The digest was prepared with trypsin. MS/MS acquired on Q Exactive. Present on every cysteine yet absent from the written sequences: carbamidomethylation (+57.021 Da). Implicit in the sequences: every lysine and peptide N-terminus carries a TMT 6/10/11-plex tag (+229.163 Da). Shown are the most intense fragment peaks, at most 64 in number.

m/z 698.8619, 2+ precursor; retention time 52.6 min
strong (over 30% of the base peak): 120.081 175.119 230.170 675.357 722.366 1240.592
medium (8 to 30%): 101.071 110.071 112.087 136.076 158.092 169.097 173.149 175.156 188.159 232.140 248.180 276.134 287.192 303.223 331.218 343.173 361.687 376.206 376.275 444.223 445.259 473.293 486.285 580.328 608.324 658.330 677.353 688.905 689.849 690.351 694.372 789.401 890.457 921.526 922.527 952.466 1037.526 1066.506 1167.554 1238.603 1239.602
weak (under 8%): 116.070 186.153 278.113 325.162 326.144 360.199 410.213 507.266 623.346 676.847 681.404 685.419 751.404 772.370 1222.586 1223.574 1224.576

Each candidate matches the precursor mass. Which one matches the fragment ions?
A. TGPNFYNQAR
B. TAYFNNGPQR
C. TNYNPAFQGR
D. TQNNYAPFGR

C
Counting the matched b and y ions gives 4 for A, 5 for B, 14 for C and 5 for D.

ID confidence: 0.99
Annotation:
175.119 → y1
232.140 → y2
360.199 → y3
507.266 → y4
675.357 → y6
789.401 → y7
952.466 → y8
1066.506 → y9
331.218 → b1
445.259 → b2
608.324 → b3
722.366 → b4
890.457 → b6
1037.526 → b7
158.092 → y1-NH3
343.173 → y3-NH3
658.330 → y6-NH3
772.370 → y7-NH3
303.223 → a1
580.328 → a3
694.372 → a4
689.849 → precursor-H2O^2
690.351 → precursor-NH3^2
169.097 → PA internal
276.134 → FQ internal
278.113 → NY internal
444.223 → PAFQ internal
101.071 → imm Q
112.087 → imm R-NH3
120.081 → imm F
136.076 → imm Y
230.170 → cleaved tag